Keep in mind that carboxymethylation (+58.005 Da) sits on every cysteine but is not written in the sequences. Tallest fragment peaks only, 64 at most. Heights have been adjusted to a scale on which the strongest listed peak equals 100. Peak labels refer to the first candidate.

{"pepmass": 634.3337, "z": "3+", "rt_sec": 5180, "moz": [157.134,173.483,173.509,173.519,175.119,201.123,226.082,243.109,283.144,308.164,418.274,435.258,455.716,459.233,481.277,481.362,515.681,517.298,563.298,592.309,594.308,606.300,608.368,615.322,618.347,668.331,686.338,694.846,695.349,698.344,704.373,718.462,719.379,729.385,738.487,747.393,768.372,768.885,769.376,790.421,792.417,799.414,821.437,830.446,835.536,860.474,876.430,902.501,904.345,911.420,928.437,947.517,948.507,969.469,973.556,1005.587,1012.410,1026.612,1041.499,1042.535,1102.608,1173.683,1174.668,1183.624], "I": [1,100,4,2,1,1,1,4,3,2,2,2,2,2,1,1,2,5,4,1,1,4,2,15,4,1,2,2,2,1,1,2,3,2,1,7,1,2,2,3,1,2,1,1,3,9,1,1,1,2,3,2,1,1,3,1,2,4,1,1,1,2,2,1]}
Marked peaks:
| m/z | ion |
|---|---|
| 226.082 | b2-NH3 |
| 243.109 | b2 |
| 517.298 | y5 |
| 618.347 | y6 |
| 698.344 | b7 |
| 729.385 | y7-H2O |
| 747.393 | y7 |
| 821.437 | y16-NH3++ |
| 860.474 | y8 |
| 911.420 | b9-NH3 |
| 928.437 | b9 |
| 973.556 | y9 |
| 1102.608 | y10 |
Putative peptide: NQPGSTLTEILETPATTK - fairly high, 90%
Mods: none; Elemental formula: C81H137N21O31; Calculated mass: 1899.9789 Da; Error: +0.2 ppm; Share of listed intensity explained: 18%

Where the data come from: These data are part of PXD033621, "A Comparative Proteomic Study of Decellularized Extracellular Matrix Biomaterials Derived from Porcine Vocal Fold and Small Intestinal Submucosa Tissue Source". Sample source (organism): Sus scrofa. Sample conditions: material: vocal fold; treatment: decellularized. Digested with trypsin. The data come from Orbitrap Fusion.